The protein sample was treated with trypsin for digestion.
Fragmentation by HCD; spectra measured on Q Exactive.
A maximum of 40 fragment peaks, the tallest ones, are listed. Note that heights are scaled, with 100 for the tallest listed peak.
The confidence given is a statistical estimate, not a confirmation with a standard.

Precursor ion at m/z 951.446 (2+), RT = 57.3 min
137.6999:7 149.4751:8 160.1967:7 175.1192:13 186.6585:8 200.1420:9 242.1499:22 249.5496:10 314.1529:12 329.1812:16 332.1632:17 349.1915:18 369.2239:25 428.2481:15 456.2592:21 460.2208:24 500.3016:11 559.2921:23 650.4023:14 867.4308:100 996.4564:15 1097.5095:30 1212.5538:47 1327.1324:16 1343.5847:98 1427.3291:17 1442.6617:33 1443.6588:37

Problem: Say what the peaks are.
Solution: 175.1192 = y1, 242.1499 = int LQ, 314.1529 = b3-H2O, 329.1812 = int SLQ, 332.1632 = b3, 369.2239 = y3, 428.2481 = int SLQV, 456.2592 = y4, 460.2208 = b4, 559.2921 = b5, 867.4308 = y8, 996.4564 = y9, 1097.5095 = y10, 1212.5538 = y11, 1343.5847 = y12, 1442.6617 = y13, 1443.6588 = y13 iso1

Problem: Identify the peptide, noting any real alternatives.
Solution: MSLQVMDTEPEGQSPPR
ID confidence: 0.99

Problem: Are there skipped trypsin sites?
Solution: There are none.

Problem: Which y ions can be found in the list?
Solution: y1, y3, y4, y8, y9, y10, y11, y12 and y13.

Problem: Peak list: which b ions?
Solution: b3, b4 and b5.